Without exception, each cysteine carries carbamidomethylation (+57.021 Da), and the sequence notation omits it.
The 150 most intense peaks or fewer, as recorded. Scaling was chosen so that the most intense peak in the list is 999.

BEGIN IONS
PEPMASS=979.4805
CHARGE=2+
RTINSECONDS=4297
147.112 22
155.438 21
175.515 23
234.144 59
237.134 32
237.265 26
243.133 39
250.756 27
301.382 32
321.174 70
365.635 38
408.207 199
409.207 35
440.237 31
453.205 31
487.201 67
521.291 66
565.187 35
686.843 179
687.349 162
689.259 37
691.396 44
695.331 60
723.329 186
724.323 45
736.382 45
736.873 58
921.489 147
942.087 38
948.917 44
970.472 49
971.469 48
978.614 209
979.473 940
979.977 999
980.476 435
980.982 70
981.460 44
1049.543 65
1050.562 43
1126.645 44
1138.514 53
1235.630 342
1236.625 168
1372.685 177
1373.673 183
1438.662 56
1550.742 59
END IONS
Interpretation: IEEDVHWQTEGIISSSK
Probability: 99%
Modifications: none; Elemental formula: C85H132N22O31; Precursor error: +1.8 ppm; Bond coverage: 13 of 16; Source protein: Leucine-rich repeat and calponin homology domain-containing protein 1 (LRCH1, Q9Y2L9); Location: 427-443; Species: Homo sapiens; Residues the ladder does not order: I1-E2, E3-D4, G11-I12
Explained peaks: 147.112 y1 | 234.144 y2 | 237.134 VH internal | 243.133 b2 | 321.174 y3 | 408.207 y4 | 409.207 y4 isotope | 487.201 b4 | 521.291 y5 | 686.843 y12 2+ | 687.349 y12 2+ isotope | 691.396 y7 | 695.331 a6 | 723.329 b6 | 736.382 y13 2+ | 921.489 y9 | 970.472 p-H2O 2+ | 979.473 p 2+ | 979.977 p 2+ isotope | 980.476 p 2+ 2nd isotope | 980.982 p 2+ 3rd isotope | 1049.543 y10 | 1138.514 b9 | 1235.630 y11 | 1236.625 y11 isotope | 1372.685 y12 | 1550.742 b13

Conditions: Sampled organism(s): Homo sapiens. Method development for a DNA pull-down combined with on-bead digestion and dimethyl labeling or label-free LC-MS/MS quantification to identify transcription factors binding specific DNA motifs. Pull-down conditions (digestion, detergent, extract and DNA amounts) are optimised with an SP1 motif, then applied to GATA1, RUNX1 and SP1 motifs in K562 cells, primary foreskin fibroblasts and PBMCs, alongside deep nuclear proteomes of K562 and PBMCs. Sample details: strain: K562; treatment: none (nuclear proteome); extract: nuclear extract, FASP digest; method: label-free, SAX fractionation; fraction: SAX pH 4. Proteolytic enzyme: trypsin. Precursor fragmentation: HCD.